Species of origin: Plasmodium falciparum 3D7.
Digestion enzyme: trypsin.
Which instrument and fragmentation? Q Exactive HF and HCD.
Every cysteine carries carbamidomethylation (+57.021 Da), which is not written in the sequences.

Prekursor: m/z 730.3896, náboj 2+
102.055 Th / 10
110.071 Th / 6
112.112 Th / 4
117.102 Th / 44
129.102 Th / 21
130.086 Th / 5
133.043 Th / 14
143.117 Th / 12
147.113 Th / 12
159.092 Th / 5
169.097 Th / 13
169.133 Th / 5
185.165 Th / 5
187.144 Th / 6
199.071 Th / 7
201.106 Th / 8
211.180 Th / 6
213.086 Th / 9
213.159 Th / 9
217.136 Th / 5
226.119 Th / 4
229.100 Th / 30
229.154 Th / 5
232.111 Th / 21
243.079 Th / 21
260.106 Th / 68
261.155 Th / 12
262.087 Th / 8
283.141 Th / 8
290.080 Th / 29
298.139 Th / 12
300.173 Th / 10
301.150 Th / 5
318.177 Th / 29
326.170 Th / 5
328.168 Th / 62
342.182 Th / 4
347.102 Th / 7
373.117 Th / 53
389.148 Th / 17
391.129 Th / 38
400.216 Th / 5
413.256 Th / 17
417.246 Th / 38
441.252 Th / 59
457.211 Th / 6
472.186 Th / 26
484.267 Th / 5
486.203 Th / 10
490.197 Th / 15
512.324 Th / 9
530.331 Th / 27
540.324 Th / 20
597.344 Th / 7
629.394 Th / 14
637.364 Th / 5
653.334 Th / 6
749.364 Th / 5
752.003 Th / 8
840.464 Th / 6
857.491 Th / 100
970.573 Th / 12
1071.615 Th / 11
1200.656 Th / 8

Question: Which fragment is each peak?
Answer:
  147.11 y1+
  261.16 y2+
  318.18 y3+
  417.25 y4+
  530.33 y5+
  629.39 y6+
  857.49 y8+
  970.57 y9+
  1071.62 y10+
  1200.66 y11+
  260.11 b2+
  389.15 b3+
  490.20 b4+
  129.10 y1-H2O+
  130.09 y1-NH3+
  301.15 y3-NH3+
  400.22 y4-NH3+
  840.46 y8-NH3+
  472.19 b4-H2O+
  232.11 a2+
  185.17 internal-VL-CO
  201.11 internal-PM-CO
  213.16 internal-VL
  229.10 internal-PM
  262.09 internal-CE-CO
  290.08 internal-CE
  328.17 internal-PMV
  342.18 internal-IPM
  373.12 internal-CET-H2O
  391.13 internal-CET
  441.25 internal-IPMV
  540.32 internal-PMVLV
  597.34 internal-PMVLVG
  102.06 Imm-E
  133.04 Imm-C(cam)

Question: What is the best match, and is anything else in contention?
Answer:
  VCETIPMVLVGNK, probability 0.99

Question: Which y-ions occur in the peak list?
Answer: y1, y2, y3, y4, y5, y6, y8, y9, y10 and y11.

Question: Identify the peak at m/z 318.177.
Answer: It is y3+ at m/z 318.177: the last 3 residues (GNK), charge 1+.